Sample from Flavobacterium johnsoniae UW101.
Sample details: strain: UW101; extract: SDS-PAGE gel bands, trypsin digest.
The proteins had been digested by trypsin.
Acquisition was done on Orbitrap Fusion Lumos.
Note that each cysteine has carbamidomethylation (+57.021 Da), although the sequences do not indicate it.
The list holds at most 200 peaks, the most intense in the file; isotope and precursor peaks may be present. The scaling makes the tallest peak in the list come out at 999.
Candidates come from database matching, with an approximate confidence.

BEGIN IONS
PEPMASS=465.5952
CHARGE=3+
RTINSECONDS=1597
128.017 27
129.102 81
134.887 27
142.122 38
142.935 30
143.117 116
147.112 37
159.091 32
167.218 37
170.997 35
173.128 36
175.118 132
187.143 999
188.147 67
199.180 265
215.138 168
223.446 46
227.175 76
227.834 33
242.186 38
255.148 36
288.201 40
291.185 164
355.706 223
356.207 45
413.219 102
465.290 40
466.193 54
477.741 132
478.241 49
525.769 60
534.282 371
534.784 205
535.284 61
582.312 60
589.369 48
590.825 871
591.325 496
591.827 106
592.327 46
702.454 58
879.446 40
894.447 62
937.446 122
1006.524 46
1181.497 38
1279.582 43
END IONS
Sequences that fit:
1. TIIIEDEHRLR	99%
Mods: none; Calculated mass: 1393.7678 Da; Cleavages seen: 8 of 10; From protein: Two component transcriptional regulator, LytTR family (Fjoh_3976, A5FCT4); Position in protein: 5-15; Organism: Flavobacterium johnsoniae; Neutral mass: 1393.764 Da; Order not shown by the fragments: T1-I2, H8-R9
Fragment ions: 175.118: y1; 288.201: y2; 291.185: y4^2+; 355.706: y5^2+; 413.219: y6^2+; 477.741: y7^2+; 534.282: y8^2+; 590.825: y9^2+; 215.138: b2; 937.446: y7-NH3; 525.769: y8-NH3^2+; 582.312: y9-NH3^2+; 187.143: a2; 199.180: internal-II-CO; 227.175: internal-II; 188.147: a2 iso1; 356.207: y5^2+ iso1; 478.241: y7^2+ iso1; 534.784: y8^2+ iso1; 535.284: y8^2+ iso2; 591.325: y9^2+ iso1; 591.827: y9^2+ iso2; 592.327: y9^2+ iso3